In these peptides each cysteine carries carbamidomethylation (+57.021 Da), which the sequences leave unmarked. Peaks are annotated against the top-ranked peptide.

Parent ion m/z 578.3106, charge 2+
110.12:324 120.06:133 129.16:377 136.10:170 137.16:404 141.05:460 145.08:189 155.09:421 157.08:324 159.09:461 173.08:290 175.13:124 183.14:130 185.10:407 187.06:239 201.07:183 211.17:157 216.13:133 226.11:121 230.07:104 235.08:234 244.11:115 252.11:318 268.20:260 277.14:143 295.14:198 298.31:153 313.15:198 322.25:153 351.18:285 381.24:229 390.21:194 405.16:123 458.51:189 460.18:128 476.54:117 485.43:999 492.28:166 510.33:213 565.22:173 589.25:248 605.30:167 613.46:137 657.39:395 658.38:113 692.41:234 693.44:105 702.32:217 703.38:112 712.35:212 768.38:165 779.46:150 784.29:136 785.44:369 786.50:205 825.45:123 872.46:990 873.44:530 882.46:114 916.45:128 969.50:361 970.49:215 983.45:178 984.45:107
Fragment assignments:
155.09  y1 +K(+8)
268.20  y2 +L
381.24  y3 +L
510.33  y4 +E
657.39  y5 +F
785.44  y6 +Q
872.46  y7 +S
969.50  y8 +P
485.43  y8 2+
187.06  b2 +AD
137.16  y1-H2O
492.28  y4-H2O
768.38  y6-NH3
983.45  b9-H2O
159.09  a2
120.06  immonium F
658.38  y5 isotope
786.50  y6 isotope
873.44  y7 isotope
970.49  y8 isotope
Leading candidate: ADPSQFELLK(+8) - 0.99
Chemical formula: C46[13C]6H82N10[15N]2O17; Precursor error: +0.3 ppm; Matched intensity: 46%; Order taken from the database: A1-D2

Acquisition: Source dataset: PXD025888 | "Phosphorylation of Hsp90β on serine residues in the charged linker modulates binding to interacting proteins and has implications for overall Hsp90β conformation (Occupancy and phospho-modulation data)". Organism: Homo sapiens. Tandem mass spectra were obtained on Orbitrap Fusion. Expect fragment mass errors of up to 0.5 m/z.